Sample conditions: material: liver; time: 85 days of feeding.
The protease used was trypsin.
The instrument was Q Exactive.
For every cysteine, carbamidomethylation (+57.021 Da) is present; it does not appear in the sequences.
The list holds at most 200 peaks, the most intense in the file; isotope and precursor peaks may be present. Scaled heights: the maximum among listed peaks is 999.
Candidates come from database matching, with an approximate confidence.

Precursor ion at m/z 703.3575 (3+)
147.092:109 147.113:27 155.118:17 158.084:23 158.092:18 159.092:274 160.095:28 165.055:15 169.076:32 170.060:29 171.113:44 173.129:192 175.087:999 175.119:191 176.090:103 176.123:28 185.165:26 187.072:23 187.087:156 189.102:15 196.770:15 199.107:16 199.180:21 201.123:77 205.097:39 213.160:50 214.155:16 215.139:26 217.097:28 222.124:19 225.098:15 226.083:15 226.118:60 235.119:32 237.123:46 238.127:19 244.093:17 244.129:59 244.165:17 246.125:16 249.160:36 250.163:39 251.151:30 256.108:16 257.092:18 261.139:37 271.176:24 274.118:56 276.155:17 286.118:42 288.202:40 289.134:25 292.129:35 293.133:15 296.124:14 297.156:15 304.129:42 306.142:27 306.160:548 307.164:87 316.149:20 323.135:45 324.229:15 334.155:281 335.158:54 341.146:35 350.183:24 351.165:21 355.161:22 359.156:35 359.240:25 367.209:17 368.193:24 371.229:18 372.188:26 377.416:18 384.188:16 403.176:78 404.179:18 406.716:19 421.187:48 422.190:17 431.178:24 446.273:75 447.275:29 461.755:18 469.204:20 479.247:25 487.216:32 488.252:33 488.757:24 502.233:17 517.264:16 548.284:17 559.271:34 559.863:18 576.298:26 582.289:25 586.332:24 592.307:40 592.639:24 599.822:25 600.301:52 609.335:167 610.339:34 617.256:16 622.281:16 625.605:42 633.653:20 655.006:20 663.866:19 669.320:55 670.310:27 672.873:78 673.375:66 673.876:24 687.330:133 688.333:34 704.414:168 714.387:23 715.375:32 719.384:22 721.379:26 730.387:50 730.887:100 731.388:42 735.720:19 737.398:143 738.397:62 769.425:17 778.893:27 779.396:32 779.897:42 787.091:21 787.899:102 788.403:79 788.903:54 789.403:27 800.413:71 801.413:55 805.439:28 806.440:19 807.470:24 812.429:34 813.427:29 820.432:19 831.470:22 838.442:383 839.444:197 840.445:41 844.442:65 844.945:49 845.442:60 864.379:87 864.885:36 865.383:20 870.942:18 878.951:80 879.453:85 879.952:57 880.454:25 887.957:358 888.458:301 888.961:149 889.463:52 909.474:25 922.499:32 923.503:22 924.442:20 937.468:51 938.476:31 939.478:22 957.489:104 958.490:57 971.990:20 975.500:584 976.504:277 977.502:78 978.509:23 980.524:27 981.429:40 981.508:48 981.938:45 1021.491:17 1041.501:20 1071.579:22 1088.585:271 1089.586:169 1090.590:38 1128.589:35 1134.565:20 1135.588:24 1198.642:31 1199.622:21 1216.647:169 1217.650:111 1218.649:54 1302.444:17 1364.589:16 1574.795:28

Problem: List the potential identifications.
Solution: FWSIDDKQIHTQYSALR (0.99)

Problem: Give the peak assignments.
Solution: 175.12: y1; 288.20: y2; 359.24: y3; 446.27: y4; 609.34: y5; 737.40: y6; 838.44: y7; 975.50: y8; 488.25: y8²⁺; 1088.59: y9; 1216.65: y10; 672.87: y11²⁺; 730.39: y12²⁺; 1574.80: y13; 787.90: y13²⁺; 844.44: y14²⁺; 887.96: y15²⁺; 334.16: b2; 421.19: b3; 158.09: y1-NH3; 271.18: y2-NH3; 592.31: y5-NH3; 719.38: y6-H2O; 820.43: y7-H2O; 957.49: y8-H2O; 479.25: y8-H2O²⁺; 1198.64: y10-H2O; 1199.62: y10-NH3; 599.82: y10-H2O²⁺; 663.87: y11-H2O²⁺; 721.38: y12-H2O²⁺; 778.89: y13-H2O²⁺; 878.95: y15-H2O²⁺; 971.99: y16-H2O²⁺; 403.18: b3-H2O; 502.23: b8-NH3²⁺; 306.16: a2; 173.13: internal SI-CO; 201.12: internal SI; 244.13: internal DK; 246.13: internal WS-CO; 251.15: internal IH; 256.11: internal WS-H2O; 274.12: internal WS; 292.13: internal QY; 316.15: internal SID; 359.16: internal DDK; 372.19: internal DKQ; 431.18: internal SIDD; 487.22: internal DDKQ; 159.09: immonium W; 160.10: immonium W M+1; 176.12: y1 M+1; 293.13: internal QY M+1; 307.16: a2 M+1; 335.16: b2 M+1; 404.18: b3-H2O M+1; 422.19: b3 M+1; 447.28: y4 M+1; 488.76: y8²⁺ M+1; 610.34: y5 M+1; 673.38: y11²⁺ M+1; 673.88: y11²⁺ M+2; 738.40: y6 M+1; 779.40: y13-H2O²⁺ M+1; 779.90: y13-H2O²⁺ M+2; 788.40: y13²⁺ M+1; 788.90: y13²⁺ M+2; 789.40: y13²⁺ M+3; 839.44: y7 M+1; 840.45: y7 M+2; 844.95: y14²⁺ M+1; 845.44: y14²⁺ M+2; 879.45: y15-H2O²⁺ M+1; 879.95: y15-H2O²⁺ M+2; 880.45: y15-H2O²⁺ M+3; 888.46: y15²⁺ M+1; 888.96: y15²⁺ M+2; 889.46: y15²⁺ M+3; 958.49: y8-H2O M+1; 976.50: y8 M+1; 977.50: y8 M+2; 978.51: y8 M+3; 1089.59: y9 M+1; 1090.59: y9 M+2; 1217.65: y10 M+1; 1218.65: y10 M+2

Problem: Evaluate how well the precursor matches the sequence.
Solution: We calculate m/z 703.3568, so the error is +0.9 ppm.

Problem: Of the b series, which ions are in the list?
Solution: b2 and b3.

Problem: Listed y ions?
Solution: y1, y2, y3, y4, y5, y6, y7, y8, y9, y10, y11, y12, y13, y14 and y15.